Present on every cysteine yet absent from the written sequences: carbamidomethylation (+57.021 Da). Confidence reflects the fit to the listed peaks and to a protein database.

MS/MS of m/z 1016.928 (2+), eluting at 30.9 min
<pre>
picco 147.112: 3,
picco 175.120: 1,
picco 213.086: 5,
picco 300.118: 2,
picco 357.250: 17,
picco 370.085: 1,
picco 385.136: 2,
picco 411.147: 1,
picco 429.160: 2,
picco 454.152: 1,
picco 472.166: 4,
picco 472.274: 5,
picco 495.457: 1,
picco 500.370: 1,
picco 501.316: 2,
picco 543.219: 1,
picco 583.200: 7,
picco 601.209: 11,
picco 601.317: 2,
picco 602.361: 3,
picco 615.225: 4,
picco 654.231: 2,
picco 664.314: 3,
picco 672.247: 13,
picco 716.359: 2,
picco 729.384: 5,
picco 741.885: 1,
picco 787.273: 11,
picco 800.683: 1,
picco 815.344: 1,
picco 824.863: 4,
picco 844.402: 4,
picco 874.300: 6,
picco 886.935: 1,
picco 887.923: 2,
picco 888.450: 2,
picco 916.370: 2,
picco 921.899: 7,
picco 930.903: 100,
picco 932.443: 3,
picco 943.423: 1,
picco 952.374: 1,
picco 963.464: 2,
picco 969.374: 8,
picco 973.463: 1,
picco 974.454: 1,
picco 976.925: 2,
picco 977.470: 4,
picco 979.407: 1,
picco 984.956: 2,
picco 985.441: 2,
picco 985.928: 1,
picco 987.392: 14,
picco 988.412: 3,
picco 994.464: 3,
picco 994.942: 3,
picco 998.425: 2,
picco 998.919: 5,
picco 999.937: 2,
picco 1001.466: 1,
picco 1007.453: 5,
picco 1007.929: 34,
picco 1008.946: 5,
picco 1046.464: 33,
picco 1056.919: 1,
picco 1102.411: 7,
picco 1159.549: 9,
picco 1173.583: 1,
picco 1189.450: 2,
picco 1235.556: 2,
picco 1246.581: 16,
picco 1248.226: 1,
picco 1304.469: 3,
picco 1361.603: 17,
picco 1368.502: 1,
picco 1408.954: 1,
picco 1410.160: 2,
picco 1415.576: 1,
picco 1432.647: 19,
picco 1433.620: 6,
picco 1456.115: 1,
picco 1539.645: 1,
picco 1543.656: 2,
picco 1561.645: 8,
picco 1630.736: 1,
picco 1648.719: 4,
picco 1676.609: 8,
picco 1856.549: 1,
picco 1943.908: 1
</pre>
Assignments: 147.112 [y1]; 213.086 [internal DP]; 300.118 [internal PDS]; 357.250 [y3]; 385.136 [b4]; 429.160 [internal PDSE]; 454.152 [b5-H2O]; 472.166 [b5]; 472.274 [y4]; 583.200 [b6-H2O]; 601.209 [b6]; 601.317 [y5]; 615.225 [internal PDSEAD]; 654.231 [b7-H2O]; 672.247 [b7]; 729.384 [y6]; 787.273 [b8]; 824.863 [y15++]; 844.402 [y7]; 874.300 [b9]; 921.899 [y17-H2O++]; 930.903 [y17++]; 969.374 [b10-H2O]; 979.407 [y18-H2O++]; 987.392 [b10]; 988.412 [y18++]; 1007.929 [parent-H2O++]; 1046.464 [y9]; 1102.411 [b11]; 1159.549 [y10]; 1189.450 [b12]; 1246.581 [y11]; 1304.469 [b13]; 1361.603 [y12]; 1432.647 [y13]; 1543.656 [y14-H2O]; 1648.719 [y15]; 1676.609 [b16]
Sequence: GDPDSEADSIDSDQEDPLK
Certainty: confident, 99%
Formula: C81H125N21O40 | Monoisotopic mass: 2031.8393 Da | Order not fixed by the main ion series: P3-D4, P17-L18

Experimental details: The sample: run type: standard. Fragmentation was done with HCD. The peptides are synthetic standards.